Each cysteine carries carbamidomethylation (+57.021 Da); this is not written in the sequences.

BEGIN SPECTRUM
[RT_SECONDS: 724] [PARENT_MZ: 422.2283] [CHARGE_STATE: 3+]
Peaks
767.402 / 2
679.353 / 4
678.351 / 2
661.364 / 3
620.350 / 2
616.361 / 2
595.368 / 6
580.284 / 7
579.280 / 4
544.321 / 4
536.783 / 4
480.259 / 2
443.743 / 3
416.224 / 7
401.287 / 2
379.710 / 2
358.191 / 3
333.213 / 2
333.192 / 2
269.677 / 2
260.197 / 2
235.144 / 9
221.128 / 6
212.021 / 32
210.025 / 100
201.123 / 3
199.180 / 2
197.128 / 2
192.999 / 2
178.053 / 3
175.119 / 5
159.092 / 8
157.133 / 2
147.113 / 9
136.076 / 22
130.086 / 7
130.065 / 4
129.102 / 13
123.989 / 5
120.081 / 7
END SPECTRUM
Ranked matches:
1. ELRKEEFWK (prob. 0.90)
Modifications: none; Chemical formula: C59H89N15O16; Theoretical neutral mass: 1263.6612 Da; Mass error: +1.5 ppm; Intensity explained: 18%; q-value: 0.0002; From protein: NACHT, LRR and PYD domains-containing protein 9 (NLRP9, Q7RTR0); Observed mass: 1263.663 Da; Order not shown by the fragments: E1-E6
Annotated peaks:
147.11  y_1+
333.19  y_2+
480.26  y_3+
129.10  y_1-H2O+
130.09  y_1-NH3+
767.40  b_6-H2O+
416.22  precursor-H2O+++
120.08  imm(F)
159.09  imm(W)

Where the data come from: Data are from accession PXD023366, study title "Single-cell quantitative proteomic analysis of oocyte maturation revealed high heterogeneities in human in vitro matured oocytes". The sample derives from Homo sapiens. Conditions of this sample: material: oocyte (single cell); time: germinal vesicle stage; treatment: none (immature). Peptides were generated by digestion with trypsin. Acquisition details: instrument Q Exactive HF, fragmentation HCD.